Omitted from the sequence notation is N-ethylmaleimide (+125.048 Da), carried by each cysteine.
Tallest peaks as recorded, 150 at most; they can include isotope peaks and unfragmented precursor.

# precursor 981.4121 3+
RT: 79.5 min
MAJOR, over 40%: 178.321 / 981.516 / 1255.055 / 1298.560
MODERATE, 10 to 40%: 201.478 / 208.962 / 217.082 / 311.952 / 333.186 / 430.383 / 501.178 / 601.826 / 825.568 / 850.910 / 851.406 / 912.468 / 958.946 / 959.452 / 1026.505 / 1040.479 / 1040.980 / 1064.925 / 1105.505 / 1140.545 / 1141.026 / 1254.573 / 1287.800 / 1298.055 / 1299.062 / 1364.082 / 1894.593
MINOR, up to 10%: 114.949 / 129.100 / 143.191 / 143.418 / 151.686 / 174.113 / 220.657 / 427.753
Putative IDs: {"TDMSCAEYSEGCYLLNHDDVIGTR": "90%"}
Mods: only the fixed ones; Molecular formula: C123H184N32O46S3; Monoisotopic mass: 2941.2205 Da; Mass error: -2.0 ppm; Matched intensity: 42%; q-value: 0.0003
Peak annotations:
ion	m/z
y21^2+ 13C	1298.560
y16^2+	958.946
y17^2+ 13C	1040.980
b2	217.082
y16^2+ 13C	959.452
y9	1026.505
y17^2+	1040.479
y21^2+	1298.055
y14^2+	850.910
y21^2+ 13C2	1299.062
y14^2+ 13C	851.406
y3	333.186
y8	912.468

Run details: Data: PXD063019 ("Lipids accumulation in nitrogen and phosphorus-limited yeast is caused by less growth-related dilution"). Organisms in this study: Yarrowia lipolytica and Rhodotorula toruloides. Protease: trypsin. Which fragmentation method? HCD.